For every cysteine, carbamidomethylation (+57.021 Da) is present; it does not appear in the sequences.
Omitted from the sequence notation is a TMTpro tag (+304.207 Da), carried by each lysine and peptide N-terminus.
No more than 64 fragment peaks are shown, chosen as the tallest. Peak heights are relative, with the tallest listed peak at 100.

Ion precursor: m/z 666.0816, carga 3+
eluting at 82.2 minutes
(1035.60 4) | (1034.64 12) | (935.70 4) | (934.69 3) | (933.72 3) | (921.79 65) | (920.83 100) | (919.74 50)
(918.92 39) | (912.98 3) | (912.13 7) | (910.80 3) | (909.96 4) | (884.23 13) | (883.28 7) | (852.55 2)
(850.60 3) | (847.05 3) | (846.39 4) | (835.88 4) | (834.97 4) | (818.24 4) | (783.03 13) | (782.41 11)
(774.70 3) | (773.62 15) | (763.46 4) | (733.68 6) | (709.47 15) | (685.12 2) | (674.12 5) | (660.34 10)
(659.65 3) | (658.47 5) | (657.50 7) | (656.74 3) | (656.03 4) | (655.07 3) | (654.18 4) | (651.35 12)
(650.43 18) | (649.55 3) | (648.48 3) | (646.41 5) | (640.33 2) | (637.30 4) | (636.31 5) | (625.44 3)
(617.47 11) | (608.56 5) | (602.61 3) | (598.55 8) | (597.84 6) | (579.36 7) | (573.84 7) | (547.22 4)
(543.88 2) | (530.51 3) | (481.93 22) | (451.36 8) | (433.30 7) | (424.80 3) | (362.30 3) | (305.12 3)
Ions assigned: 451.36 [y1]; 579.36 [y2]; 650.43 [y3]; 763.46 [y4]; 850.60 [y5]; 1034.64 [y7]; 782.41 [y9^2]; 362.30 [b1]; 481.93 [b4^2]; 573.84 [b6^2]; 617.47 [b7^2]; 709.47 [b9^2]; 773.62 [b10^2 or y9-H2O^2]; 660.34 [prec-H2O^3]; 1035.60 [y7 M+1]
Interpretation: GAPKPSSLAQK, 0.99
PTMs: only the fixed ones | Chemical formula: C71[13C]21H157N17[15N]6O24 | Calculated monoisotopic mass: 1995.2298 Da | Precursor mass error: -3.4 ppm | Share of listed intensity explained: 24% | Backbone bonds with an ion: 8 of 10 | Protein's organism: Homo sapiens | Measured neutral mass: 1995.223 Da | Order not fixed by the main ion series: P3-K4, P5-S6

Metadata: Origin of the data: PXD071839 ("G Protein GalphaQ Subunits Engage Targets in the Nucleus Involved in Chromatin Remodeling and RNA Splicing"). This one is from Homo sapiens. Conditions of this sample: strain: HEK293A; material: cells; extract: streptavidin pulldown of biotinylated proteins; multiplexed conditions: Galphaq(Q209L)-TurboID, Galphaq(wild type)-TurboID, TurboID-CaaX control. Proteins were proteolysed with trypsin. Instrument used: Orbitrap Fusion. Fragmentation used: CID. MS2 resolution: low (0.5 m/z tolerance).